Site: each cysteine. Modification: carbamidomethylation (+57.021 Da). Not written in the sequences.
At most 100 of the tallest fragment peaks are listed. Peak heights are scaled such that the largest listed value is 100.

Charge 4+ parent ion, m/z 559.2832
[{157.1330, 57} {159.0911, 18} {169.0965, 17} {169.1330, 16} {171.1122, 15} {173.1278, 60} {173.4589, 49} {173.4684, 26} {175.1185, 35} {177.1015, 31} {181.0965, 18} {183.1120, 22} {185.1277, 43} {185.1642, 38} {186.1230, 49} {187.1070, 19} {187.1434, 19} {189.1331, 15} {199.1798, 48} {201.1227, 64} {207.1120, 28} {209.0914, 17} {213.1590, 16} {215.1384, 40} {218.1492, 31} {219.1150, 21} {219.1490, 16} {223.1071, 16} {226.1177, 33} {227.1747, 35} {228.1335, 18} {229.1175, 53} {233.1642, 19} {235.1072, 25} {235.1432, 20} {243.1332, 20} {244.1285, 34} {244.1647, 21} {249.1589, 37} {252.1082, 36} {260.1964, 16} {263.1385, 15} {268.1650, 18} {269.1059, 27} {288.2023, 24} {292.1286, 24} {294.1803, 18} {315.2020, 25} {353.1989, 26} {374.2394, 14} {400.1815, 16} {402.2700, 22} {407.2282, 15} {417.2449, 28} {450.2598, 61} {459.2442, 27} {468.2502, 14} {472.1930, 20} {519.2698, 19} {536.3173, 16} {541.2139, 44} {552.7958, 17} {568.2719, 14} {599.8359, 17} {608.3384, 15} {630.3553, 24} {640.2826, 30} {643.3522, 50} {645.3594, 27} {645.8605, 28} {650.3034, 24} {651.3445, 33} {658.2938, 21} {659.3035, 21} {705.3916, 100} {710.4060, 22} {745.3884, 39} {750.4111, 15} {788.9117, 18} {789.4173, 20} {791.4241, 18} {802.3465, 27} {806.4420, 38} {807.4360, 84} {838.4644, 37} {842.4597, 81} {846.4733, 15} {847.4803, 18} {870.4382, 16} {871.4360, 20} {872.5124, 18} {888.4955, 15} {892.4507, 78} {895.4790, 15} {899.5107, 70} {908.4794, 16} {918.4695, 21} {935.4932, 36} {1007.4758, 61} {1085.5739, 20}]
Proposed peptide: NHGYSVSGFSIDKPEVDALAK
ID confidence: high, 99%
Modified residues: none; Formula: C99H152N26O33; Calculated monoisotopic mass: 2233.1015 Da; Mass error: +1.0 ppm; Bond coverage: 10 of 20; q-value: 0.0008; Neutral mass: 2233.104 Da; Residues the ladder does not order: N1-H2, G3-Y4, S5-V6, S7-G8, D12-K13, P14-D17, A18-L19, A20-K21
Annotated peaks:
| m/z | ion |
|---|---|
| 201.1227 | y2-NH3 |
| 218.1492 | y2 |
| 252.1082 | b2 |
| 402.2700 | y4 |
| 472.1930 | b4 |
| 541.2139 | b5-H2O |
| 599.8359 | y11^2+ |
| 640.2826 | b6-H2O |
| 643.3522 | y12^2+ |
| 658.2938 | b6 |
| 788.9117 | y15^2+ |
| 789.4173 | y15^2+ M+1 |
| 802.3465 | b8 |
| 842.4597 | y8 |
| 1085.5739 | y10 |

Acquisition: The protease here was trypsin. Fragment spectra were generated by HCD and measured on Orbitrap Fusion.